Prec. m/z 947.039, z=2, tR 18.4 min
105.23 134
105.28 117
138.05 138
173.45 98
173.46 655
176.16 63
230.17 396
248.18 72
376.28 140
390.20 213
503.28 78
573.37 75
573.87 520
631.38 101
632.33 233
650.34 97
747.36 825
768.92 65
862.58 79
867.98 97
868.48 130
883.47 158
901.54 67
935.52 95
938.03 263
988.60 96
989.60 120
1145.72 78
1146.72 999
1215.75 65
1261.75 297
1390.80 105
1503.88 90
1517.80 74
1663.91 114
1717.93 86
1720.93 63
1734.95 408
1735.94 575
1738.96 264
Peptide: (tmt)-C(cam)LEN(deam)GNLK(tmt)EK(tmt)
Probability correct: 0.99
Competing matches: none found
Calculated mass: 1892.0646 Da; Matched intensity: 53%; Bonds covered: 6 of 9; From protein: Dehydrogenase/reductase SDR family member 7 (DHRS7, Q9Y394); Position in protein: 94-103; Species: Homo sapiens; Neutral mass: 1892.063 Da
Fragment matches:
m/z 1146.72: y6
m/z 747.36: b4
m/z 573.87: y6(2+)
m/z 230.17: whole tag
m/z 1261.75: y7
m/z 938.03: precursor-H2O(2+)
m/z 632.33: b3
m/z 390.20: b1
m/z 376.28: y1
m/z 1390.80: y8
m/z 631.38: y7(2+)
m/z 1503.88: y9
m/z 862.58: y3
m/z 503.28: b2
m/z 1517.80: b9

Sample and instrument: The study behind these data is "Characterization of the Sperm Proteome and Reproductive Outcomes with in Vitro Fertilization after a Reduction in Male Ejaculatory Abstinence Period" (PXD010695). Source organism: Homo sapiens. The peptides come from proteins digested with trypsin. Peptides were fragmented with HCD and the spectra were recorded on Orbitrap Fusion.